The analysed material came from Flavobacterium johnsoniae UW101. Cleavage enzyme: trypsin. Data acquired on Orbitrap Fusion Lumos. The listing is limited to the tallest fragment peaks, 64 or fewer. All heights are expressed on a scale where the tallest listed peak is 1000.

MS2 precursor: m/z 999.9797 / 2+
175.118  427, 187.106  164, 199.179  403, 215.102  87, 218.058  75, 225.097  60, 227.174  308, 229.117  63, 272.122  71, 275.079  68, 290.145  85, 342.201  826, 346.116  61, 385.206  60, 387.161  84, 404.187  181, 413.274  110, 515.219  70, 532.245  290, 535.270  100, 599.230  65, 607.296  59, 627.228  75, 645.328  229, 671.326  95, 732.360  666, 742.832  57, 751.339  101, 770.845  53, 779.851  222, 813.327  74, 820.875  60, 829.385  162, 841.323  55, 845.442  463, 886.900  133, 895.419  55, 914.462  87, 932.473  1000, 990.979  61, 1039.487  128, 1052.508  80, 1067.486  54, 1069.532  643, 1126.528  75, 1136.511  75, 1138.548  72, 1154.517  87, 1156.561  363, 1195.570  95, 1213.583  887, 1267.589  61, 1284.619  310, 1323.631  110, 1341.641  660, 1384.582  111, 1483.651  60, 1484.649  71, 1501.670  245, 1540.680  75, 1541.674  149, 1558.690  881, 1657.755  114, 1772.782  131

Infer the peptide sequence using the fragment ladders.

Precursor m/z 999.9797, charge 2+, neutral mass 1997.945 Da.

y ladder from the C-terminus, baseline water + proton = 19.018:
y1 175.118: +156.100 = R
y2 290.145: +115.027 = D
y3 404.187: +114.042 = N
y4 532.245: +128.058 = Q
y5 645.328: +113.083 = L/I
y6 732.360: +87.032 = S
y7 845.442: +113.082 = L/I
y8 932.473: +87.031 = S
y9 1069.532: +137.059 = H
y10 1156.561: +87.029 = S
y11 1213.583: +57.022 = G
y12 1284.619: +71.036 = A
y13 1341.641: +57.022 = G
y14 1501.670: +160.029 = C(+57.02)
y15 1558.690: +57.020 = G
y16 1657.755: +99.065 = V
y17 1772.782: +115.027 = D
What is left from the last y ion to MH+: 226.17 = maybe L/I + L/I

The b ladder begins at 1.007 (a proton) and is read from the N-terminus:
b2 227.174: +226.167 = maybe L/I + L/I
b3 342.201: +115.027 = D
b? 1067.486: +725.285 = an unresolved gap
b? 1154.517: +87.031 = S

What the steps support is [226.167]DVGC[+57.0215]GAGSHSLSLQNDR; they leave the rest open. Leu and Ile weigh the same, so both are written L.

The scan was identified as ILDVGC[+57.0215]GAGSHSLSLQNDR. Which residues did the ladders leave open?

226.167 = IL (calculated 226.168)
The whole peptide comes to 1997.959 Da, against 1997.945 measured.

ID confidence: 99%
Peak identities: 175.118: y1, 187.106: int. DV-28, 199.179: a2, 215.102: int. DV, 218.058: int. GC[+57.0215], 225.097: int. SH, 227.174: b2, 229.117: int. LD, 272.122: int. DVG, 275.079: int. GC[+57.0215]G, 290.145: y2, 342.201: b3, 346.116: int. GC[+57.0215]GA, 385.206: int. LDVG, 387.161: y3-17, 404.187: y3, 515.219: y4-17, 532.245: y4, 535.270: y9^2+, 607.296: y11^2+, 645.328: y5, 671.326: y13^2+, 732.360: y6, 742.832: y14-17^2+, 751.339: y14^2+, 770.845: y15-18^2+, 779.851: y15^2+, 820.875: y16-17^2+, 829.385: y16^2+, 845.442: y7, 886.900: y17^2+, 914.462: y8-18, 932.473: y8, 990.979: parent-18^2+, 1039.487: a11, 1052.508: y9-17, 1067.486: b11, 1069.532: y9, 1126.528: a12, 1136.511: b12-18, 1138.548: y10-18, 1154.517: b12, 1156.561: y10, 1195.570: y11-18, 1213.583: y11, 1284.619: y12, 1323.631: y13-18, 1341.641: y13, 1483.651: y14-18, 1484.649: y14-17, 1501.670: y14, 1540.680: y15-18, 1541.674: y15-17, 1558.690: y15, 1657.755: y16, 1772.782: y17